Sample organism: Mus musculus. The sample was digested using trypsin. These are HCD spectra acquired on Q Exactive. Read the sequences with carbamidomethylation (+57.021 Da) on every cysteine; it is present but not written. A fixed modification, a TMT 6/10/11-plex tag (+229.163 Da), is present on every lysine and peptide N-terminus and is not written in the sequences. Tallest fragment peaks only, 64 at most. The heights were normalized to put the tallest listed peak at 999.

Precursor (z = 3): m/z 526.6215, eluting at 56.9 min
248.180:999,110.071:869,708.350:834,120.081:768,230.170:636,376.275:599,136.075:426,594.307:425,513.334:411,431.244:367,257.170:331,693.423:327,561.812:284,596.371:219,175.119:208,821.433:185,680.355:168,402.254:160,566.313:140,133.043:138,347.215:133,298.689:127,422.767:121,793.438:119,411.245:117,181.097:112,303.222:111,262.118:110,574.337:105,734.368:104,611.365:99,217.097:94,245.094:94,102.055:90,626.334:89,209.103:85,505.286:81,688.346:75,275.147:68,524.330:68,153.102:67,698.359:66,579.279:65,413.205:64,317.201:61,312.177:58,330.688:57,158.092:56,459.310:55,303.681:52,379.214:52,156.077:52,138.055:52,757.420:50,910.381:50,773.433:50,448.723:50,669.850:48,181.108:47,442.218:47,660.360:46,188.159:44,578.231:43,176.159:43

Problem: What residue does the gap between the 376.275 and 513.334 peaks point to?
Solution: Observed difference: 137.059. Matching residue: histidine (H). Residue mass: 137.059.

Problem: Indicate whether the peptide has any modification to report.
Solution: Yes, it is modified: oxidation on M7.

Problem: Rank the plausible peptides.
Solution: SNYNLPM[+15.9949]HK
Estimated probability: 99%

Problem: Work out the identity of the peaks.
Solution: 110.07 is imm. H; 708.35 is b4; 230.17 is whole tag; 376.28 is y1; 136.08 is imm. Y; 594.31 is b3; 513.33 is y2; 431.24 is b2; 257.17 is y2²⁺; 693.42 is y4-CH4SO; 596.37 is y3-CH4SO; 821.43 is b5; 680.36 is a4; 566.31 is a3; 347.22 is y4-CH4SO²⁺; 298.69 is y3-CH4SO²⁺; 793.44 is a5; 245.09 is internal-PM[+15.9949]; 505.29 is precursor-CH4SO³⁺; 317.20 is b1; 330.69 is y3²⁺; 379.21 is y4²⁺; 757.42 is y4

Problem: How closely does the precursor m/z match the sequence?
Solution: Error -0.7 ppm vs. calculated m/z 526.6219.

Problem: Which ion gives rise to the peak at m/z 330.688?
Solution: Ion: y3²⁺. m/z: 330.688. Corresponds to the last 3 residues (MHK), charge 2+.

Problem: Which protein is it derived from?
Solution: Large ribosomal subunit protein uL4 (Rpl4, Q9D8E6), residues 275 to 283.